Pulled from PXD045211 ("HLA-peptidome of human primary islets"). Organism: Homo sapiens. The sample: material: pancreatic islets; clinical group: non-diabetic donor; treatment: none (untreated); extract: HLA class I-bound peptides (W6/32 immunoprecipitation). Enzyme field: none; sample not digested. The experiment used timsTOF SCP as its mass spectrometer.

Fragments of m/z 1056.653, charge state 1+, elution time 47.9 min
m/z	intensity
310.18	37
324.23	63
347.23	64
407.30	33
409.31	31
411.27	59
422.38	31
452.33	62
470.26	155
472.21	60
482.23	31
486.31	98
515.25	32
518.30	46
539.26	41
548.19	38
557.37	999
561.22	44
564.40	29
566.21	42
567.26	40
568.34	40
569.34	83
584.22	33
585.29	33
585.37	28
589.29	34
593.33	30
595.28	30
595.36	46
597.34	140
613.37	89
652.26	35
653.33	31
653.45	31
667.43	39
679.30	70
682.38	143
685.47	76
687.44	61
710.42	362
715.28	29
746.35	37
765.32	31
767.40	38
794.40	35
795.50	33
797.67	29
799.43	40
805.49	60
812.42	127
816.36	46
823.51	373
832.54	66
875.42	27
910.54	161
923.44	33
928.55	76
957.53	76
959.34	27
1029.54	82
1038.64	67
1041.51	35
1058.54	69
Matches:
1) [-17.0265]-QIFKPIISK (confident, 98%)
Elemental formula: C52H85N11O12 | Theoretical neutral mass: 1055.6379 Da | Matched intensity: 55% | Bond coverage: 7 of 8 | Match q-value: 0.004 | Species: Homo sapiens | Neutral mass: 1055.646 Da | Order not shown by the fragments: Q1-I2
Peak assignments: 557.37 -> y5 | 823.51 -> b7 | 710.42 -> b6 | 910.54 -> b8 | 597.34 -> b5 | 486.31 -> IFKP internal | 569.34 -> a5 | 685.47 -> y6 | 1038.64 -> precursor-H2O | 832.54 -> y7 | 347.23 -> y3 | 324.23 -> PII internal | 452.33 -> KPII internal | 805.49 -> b7-H2O | 411.27 -> PIIS internal | 667.43 -> y6-H2O